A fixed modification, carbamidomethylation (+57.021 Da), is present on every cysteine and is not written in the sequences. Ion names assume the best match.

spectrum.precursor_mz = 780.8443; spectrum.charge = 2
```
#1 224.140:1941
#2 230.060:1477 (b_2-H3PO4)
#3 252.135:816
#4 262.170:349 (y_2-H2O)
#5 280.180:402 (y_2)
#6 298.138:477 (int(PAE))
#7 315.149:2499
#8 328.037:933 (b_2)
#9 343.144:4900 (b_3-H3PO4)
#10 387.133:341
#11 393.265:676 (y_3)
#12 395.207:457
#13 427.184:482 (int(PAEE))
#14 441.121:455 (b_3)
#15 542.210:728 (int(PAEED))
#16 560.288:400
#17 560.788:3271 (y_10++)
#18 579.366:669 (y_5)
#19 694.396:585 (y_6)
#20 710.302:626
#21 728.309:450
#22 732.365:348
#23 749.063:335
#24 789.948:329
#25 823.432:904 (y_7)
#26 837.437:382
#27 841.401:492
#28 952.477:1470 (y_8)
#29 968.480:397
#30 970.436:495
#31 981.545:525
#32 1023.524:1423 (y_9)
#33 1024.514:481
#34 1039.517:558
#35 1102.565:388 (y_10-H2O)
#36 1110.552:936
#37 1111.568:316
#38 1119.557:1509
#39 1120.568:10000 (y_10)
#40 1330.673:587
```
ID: CS[Phospho]LPAEEDSVLEK[Label:2H(4)] (0.99)
Modifications: phosphorylation on S2 and a SILAC label on K13; Chemical formula: C61H98[2H]4N15O28PS; Theoretical neutral mass: 1559.6728 Da; Error: +0.8 ppm; Organism: Homo sapiens; Residues whose order the peaks leave open: C1-S2, S9-V10, E12-K13

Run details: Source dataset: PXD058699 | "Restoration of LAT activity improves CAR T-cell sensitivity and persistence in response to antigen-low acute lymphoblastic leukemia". The sample under study is from Homo sapiens. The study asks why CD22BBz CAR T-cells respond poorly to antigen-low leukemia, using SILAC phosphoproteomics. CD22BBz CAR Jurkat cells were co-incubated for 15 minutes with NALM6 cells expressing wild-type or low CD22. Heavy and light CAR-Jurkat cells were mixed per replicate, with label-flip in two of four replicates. The sample: strain: Jurkat (CD22BBz CAR clone) co-incubated with NALM6; material: cells; time: 15 min co-incubation; extract: phosphopeptides (TiO2 and Fe-NTA enrichment); fraction: high pH fraction 6. The enzyme used for digestion was trypsin. These are HCD spectra acquired on Q Exactive HF-X.